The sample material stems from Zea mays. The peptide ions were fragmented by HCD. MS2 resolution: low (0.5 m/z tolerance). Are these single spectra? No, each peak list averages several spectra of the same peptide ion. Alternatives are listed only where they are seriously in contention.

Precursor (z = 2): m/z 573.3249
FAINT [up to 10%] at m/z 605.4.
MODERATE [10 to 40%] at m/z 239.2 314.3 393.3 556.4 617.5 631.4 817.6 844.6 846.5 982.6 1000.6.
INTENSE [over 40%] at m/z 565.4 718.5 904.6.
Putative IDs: {"QLSVTHPVHK": "90%"}
Mods: none
Monoisotopic mass: 1144.6353 Da
Matched intensity: 68%
Cleavages seen: 4 of 9
Order not shown by the fragments: Q1-L2, H6-K10
Annotated peaks:
m/z 617.5: y5
m/z 718.5: y6
m/z 817.6: y7
m/z 844.6: b8-H2O
m/z 904.6: y8
m/z 982.6: b9-NH3
m/z 1000.6: y9-NH3